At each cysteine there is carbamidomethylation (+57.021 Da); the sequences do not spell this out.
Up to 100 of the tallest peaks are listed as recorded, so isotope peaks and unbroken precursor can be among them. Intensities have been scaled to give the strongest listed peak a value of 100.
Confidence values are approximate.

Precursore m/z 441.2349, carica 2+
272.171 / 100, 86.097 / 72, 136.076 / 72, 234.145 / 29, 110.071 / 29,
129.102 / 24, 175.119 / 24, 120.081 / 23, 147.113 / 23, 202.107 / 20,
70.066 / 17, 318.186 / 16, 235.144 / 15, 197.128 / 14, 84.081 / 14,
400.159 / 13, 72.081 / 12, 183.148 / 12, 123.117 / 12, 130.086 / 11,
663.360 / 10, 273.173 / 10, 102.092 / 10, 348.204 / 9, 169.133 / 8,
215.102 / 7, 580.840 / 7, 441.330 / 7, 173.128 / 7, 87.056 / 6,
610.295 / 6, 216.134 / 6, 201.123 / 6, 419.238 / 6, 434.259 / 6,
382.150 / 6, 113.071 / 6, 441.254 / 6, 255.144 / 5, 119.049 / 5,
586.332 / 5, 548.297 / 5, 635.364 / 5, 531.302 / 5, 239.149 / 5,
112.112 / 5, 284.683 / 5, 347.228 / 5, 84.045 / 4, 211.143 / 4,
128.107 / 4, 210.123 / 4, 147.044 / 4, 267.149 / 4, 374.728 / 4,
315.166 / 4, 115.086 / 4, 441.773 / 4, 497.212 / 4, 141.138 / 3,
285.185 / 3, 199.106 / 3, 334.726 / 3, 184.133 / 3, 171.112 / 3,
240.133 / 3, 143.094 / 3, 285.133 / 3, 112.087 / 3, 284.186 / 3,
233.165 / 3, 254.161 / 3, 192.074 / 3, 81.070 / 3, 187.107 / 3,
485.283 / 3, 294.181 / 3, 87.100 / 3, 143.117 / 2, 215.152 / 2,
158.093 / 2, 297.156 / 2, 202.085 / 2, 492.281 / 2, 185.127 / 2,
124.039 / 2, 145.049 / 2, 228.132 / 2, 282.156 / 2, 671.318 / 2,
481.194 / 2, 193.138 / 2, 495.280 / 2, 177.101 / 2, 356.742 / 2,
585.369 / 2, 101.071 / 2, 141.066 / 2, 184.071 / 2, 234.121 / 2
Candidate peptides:
- (+26.02)-LAHFDPR [80%]
Measured neutral mass: 880.455 Da
Peaks accounted for:
immonium P 70.066
immonium L/I 86.097
immonium L/I M+1 87.100
immonium H 110.071
immonium R-17 112.087
a1 112.112
immonium F 120.081
y1-17 158.093
y1 175.119
a2 183.148
b2 211.143
y2-18 254.161
y2-17 255.144
y2 272.171
y2 M+1 273.173
b3 348.204
internal HFD 400.159
b4 495.280
internal HFDP 497.212
b5 610.295
y5 671.318

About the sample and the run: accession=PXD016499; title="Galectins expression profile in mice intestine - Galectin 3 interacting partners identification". organism=Mus musculus. Conditions of this sample: strain: C57BL/6; material: jejunum enterocytes. The protein sample was treated with trypsin for digestion. Fragmented using HCD.